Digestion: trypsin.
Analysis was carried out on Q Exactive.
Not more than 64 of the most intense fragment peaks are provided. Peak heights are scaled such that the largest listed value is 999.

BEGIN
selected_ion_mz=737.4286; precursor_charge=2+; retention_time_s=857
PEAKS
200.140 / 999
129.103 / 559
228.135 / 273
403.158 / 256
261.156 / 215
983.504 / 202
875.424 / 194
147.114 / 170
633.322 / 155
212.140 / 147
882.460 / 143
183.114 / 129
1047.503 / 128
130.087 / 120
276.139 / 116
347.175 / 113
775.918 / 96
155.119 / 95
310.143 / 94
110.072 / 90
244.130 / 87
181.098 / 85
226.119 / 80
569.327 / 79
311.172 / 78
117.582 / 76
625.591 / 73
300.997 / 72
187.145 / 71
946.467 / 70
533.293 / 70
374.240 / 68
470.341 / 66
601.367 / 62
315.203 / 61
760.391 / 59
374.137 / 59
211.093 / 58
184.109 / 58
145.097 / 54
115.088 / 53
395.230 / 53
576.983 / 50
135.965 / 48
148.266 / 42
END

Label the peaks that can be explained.
129.10 = y1-H2O | 130.09 = y1-NH3 | 147.11 = y1 | 212.14 = b2-CH4SO | 244.13 = y2-NH3 | 261.16 = y2 | 276.14 = b2 | 347.18 = b3 | 374.24 = y3 | 601.37 = y5

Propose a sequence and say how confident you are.
M[Oxidation]KAKEGVINLLNK, confident, 99%

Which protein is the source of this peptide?
Bacterioferritin (bfrB, A0A0K2G8K8), residues 1 to 13.

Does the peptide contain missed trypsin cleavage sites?
Cleavage was missed after K2 and K4, for a total of 2.